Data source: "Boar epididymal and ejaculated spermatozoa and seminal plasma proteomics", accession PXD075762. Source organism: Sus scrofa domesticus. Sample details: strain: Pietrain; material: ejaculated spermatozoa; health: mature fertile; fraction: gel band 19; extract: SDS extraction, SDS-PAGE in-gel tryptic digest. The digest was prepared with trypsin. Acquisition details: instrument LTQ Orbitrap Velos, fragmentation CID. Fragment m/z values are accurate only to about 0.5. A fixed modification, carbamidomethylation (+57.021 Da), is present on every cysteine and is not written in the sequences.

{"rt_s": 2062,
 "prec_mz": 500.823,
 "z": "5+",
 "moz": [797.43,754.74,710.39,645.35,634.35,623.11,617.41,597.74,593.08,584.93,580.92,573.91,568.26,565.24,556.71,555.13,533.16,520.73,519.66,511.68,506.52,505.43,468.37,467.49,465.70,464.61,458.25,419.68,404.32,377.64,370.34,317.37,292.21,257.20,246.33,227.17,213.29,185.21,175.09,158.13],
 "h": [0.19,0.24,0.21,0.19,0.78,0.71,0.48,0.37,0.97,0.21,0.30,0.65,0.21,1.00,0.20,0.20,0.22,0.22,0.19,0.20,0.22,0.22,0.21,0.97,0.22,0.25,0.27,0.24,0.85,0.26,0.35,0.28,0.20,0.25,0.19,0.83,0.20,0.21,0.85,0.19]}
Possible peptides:
  NEKFDFGHW(+31.99)GHCREYTSAAR (confidence 80%)
Precursor neutral mass: 2499.079 Da
Ion assignments: 158.13 (y1-NH3+), 175.09 (y1+), 227.17 (b2-NH3+), 246.33 (y2+), 317.37 (y3+), 404.32 (y4+), 419.68 (b7++), 505.43 (y5+), 555.13 (y13+++), 597.74 (b9++), 623.11 (y15+++), 634.35 (b5+), 797.43 (y7+)